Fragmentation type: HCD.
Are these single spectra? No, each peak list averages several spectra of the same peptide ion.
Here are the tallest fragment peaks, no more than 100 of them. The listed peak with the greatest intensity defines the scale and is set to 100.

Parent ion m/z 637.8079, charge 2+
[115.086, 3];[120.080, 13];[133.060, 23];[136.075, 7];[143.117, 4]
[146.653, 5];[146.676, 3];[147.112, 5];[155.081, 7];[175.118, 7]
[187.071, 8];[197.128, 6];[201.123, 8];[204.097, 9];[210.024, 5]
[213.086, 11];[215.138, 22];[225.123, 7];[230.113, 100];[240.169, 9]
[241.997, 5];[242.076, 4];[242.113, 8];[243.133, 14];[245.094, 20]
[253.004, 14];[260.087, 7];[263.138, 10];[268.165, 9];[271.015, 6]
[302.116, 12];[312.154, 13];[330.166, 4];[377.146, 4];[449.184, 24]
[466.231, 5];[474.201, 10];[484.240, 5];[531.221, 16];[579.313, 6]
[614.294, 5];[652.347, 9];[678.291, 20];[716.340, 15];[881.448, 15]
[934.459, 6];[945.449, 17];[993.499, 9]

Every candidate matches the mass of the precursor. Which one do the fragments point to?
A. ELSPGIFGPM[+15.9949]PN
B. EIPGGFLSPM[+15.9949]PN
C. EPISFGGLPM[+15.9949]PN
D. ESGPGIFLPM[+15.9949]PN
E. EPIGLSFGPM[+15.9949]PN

Choose A, ELSPGIFGPM[+15.9949]PN. b and y ions matched in the spectrum: 10 for A, 5 for B, 4 for C, 4 for D and 6 for E.

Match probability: 99%
Peak assignments: 230.113 y2, 449.184 int FGPM[+15.9949], 133.060 y1, 215.138 a2, 245.094 int PM[+15.9949], 678.291 y6, 945.449 y9, 531.221 y5, 881.448 y9-CH4SO, 243.133 b2, 312.154 b3-H2O, 120.080 immonium F, 302.116 int GPM[+15.9949], 213.086 y2-NH3, 474.201 y4, 268.165 int PGI, 242.113 int SPG, 201.123 int LS, 225.123 b2-H2O, 155.081 int PG, 579.313 b6-H2O, 484.240 b5, 614.294 y6-CH4SO, 466.231 b5-H2O, 377.146 y3, 330.166 b3